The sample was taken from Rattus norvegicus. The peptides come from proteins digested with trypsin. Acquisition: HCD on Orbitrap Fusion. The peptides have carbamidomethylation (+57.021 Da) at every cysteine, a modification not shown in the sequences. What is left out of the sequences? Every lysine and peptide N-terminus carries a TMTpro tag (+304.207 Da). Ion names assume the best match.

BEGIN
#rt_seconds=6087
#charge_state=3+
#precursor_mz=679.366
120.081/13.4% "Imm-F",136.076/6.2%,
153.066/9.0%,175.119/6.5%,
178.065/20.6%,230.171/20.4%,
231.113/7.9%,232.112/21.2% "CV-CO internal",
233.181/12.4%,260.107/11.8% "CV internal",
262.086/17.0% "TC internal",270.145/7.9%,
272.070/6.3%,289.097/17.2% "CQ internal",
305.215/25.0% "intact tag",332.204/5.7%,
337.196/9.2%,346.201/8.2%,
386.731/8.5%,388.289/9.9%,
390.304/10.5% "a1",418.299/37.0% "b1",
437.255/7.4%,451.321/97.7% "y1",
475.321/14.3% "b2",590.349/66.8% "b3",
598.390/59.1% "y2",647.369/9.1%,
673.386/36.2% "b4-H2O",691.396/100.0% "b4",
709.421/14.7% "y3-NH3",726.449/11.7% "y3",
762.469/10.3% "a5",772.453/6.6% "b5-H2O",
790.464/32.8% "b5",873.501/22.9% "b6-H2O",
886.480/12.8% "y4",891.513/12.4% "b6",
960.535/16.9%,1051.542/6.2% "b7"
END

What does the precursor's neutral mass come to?
2035.076 Da, found by subtracting 1.00728 from the m/z and multiplying the difference by 3.

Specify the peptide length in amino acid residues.
12 residues in total.

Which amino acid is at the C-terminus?
That is lysine (K).

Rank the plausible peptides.
1) IGDTVTCVCQFK: 99%